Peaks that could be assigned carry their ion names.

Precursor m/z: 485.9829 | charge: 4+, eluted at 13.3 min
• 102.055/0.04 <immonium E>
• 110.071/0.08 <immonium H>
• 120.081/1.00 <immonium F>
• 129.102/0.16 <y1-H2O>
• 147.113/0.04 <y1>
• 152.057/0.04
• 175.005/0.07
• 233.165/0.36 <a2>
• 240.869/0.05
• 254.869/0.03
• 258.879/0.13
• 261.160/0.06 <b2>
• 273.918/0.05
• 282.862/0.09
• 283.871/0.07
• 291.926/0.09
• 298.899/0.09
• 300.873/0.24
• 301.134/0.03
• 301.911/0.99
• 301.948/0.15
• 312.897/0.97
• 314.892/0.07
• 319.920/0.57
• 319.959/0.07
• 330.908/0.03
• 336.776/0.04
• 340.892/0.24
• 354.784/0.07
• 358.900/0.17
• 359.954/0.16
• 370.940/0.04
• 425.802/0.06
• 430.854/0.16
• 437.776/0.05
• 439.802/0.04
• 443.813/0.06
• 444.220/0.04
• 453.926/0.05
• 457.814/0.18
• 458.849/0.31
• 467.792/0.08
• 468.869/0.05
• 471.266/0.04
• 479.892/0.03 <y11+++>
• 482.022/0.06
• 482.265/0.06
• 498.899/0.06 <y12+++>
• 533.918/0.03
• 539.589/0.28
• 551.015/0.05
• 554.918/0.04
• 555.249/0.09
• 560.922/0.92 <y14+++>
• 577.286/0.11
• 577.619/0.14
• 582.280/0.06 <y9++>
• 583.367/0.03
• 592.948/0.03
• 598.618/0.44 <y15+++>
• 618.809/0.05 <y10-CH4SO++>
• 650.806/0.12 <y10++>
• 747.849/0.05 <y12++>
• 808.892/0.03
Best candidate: FLGEGHHRVQENQM(ox)DK (high)
Elemental formula: C81H125N27O27S
Precursor error: +3.4 ppm
Taxon: Homo sapiens

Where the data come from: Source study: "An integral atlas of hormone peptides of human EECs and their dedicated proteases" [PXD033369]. Taxon: Homo sapiens. Lysates: urea lysis, methanol/chloroform peptide extraction; supernatants acidified. Reduction/alkylation, Oasis HLB SPE. Nano-LC C18 (Poroshell 50 cm), 95 min gradient, Orbitrap Exploris 480 DDA, stepped HCD. The sample: genotype: CPE knockout. The analysis was done without digesting the sample with a protease. Instrument of acquisition: Orbitrap Exploris 480.